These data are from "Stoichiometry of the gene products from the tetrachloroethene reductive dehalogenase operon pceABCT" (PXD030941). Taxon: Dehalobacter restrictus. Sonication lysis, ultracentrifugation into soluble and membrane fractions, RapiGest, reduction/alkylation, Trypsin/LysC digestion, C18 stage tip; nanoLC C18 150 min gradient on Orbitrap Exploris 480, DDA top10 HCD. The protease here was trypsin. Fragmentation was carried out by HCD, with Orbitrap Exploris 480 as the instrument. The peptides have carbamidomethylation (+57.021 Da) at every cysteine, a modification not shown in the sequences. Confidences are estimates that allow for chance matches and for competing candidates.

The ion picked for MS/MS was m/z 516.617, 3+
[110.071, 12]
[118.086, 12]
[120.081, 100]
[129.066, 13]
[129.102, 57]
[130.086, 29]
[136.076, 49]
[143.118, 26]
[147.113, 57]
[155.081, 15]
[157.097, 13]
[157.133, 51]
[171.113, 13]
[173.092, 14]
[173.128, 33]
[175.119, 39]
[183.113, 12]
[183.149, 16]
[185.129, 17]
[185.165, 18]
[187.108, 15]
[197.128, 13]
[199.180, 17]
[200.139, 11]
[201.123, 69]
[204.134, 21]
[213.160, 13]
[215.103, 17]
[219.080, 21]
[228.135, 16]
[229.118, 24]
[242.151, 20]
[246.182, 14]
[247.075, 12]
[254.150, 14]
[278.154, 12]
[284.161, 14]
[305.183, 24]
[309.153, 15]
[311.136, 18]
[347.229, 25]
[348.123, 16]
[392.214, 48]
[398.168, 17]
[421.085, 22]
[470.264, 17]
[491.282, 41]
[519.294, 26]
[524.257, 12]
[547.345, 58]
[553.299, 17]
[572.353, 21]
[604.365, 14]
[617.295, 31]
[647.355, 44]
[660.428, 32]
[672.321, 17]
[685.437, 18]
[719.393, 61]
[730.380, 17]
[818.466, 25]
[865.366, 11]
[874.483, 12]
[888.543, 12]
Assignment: VGLAEM(+15.99)IVDIVSTGK, 0.99
Calculated monoisotopic mass: 1546.8276 Da | Matched intensity: 33% | Taxon: Dehalobacter restrictus | Order not fixed by the main ion series: V1-G2, L3-E5
Annotation: a2 = 129.10 | y1-NH3 = 130.09 | y1 = 147.11 | b2 = 157.10 | y2-NH3 = 187.11 | y2 = 204.13 | GLA internal = 242.15 | y3 = 305.18 | AEM(+15.99) internal = 348.12 | y4 = 392.21 | b5 = 470.26 | y5 = 491.28 | b6-CH4SO = 553.30 | y6 = 604.37 | b6 = 617.30 | y7 = 719.39 | b7 = 730.38 | y8 = 818.47